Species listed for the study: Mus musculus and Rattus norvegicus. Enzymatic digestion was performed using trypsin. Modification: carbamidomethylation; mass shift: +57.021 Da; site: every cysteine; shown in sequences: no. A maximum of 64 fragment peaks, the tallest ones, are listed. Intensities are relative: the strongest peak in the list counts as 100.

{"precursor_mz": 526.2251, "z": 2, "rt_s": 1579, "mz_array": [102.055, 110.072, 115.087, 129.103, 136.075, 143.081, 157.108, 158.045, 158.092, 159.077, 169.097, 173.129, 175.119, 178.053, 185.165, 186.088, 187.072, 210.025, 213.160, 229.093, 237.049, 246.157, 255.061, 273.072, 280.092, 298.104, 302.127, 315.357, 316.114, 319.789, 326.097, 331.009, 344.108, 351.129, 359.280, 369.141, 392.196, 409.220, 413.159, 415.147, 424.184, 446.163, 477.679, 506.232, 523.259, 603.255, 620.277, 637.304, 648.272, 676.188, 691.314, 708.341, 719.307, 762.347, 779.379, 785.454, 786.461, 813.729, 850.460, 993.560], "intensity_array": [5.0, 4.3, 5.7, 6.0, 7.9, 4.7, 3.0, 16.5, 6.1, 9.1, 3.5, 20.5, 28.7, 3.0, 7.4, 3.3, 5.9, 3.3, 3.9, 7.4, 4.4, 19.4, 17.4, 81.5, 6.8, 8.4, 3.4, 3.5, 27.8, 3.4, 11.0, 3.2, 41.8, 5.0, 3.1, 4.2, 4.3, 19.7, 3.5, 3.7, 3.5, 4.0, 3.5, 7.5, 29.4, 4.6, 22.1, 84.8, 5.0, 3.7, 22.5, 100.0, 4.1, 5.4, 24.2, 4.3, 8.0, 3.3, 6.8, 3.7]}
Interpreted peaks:
175.119: y1 +R
246.157: y2 +A
409.220: y3 +Y
523.259: y4 +N
637.304: y5 +N
708.341: y6 +A
779.379: y7 +A
158.045: b1 +[+27.9949]-E
273.072: b2 +D
344.108: b3 +A
415.147: b4 +A
157.108: y1-H2O
158.092: y1-NH3
392.196: y3-NH3
506.232: y4-NH3
620.277: y5-NH3
691.314: y6-NH3
762.347: y7-NH3
255.061: b2-H2O
326.097: b3-H2O
316.114: a3
115.087: int AA-CO
143.081: int AA
159.077: int DA-CO
186.088: int AN
187.072: int DA
229.093: int NN
102.055: immonium E
136.075: immonium Y
Assignment: [+27.9949]-EDAANNYAR
Match probability: 90%
PTMs: formylation on the N-terminus | Precursor mass error: -1.0 ppm | Matched intensity: 80% | Bonds covered: 8 of 8 | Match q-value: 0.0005 | Observed mass: 1050.436 Da | Order not shown by the fragments: none